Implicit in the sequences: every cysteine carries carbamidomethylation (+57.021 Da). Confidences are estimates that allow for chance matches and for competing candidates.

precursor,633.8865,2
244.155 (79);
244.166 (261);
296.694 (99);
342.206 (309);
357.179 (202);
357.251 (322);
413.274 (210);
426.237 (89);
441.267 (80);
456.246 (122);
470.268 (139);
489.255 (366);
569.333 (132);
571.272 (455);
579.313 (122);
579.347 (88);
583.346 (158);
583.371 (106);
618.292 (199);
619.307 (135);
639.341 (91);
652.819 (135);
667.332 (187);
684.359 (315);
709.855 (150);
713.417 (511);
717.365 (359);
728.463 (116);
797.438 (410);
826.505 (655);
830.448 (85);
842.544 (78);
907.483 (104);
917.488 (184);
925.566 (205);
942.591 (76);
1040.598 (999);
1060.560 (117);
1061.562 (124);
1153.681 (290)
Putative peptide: ILDVINEILPK
Probability: 99%
Modifications: none; Chemical formula: C59H103N13O17; Calculated monoisotopic mass: 1265.7595 Da; Precursor mass error: -0.8 ppm; Share of listed intensity explained: 52%; Measured neutral mass: 1265.758 Da
Assignments: 244.17 y2, 357.25 y3, 713.42 y6, 826.51 y7, 925.57 y8, 1040.60 y9, 1153.68 y10, 342.21 b3, 441.27 b4, 797.44 b7, 413.27 a4, 357.18 INE internal, 456.25 VINE internal

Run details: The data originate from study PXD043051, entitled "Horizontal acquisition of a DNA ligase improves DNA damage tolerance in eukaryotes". Species of origin: Adineta vaga. Sample details: material: whole animal soluble protein extract. enzyme=trypsin. Instrument | timsTOF Pro.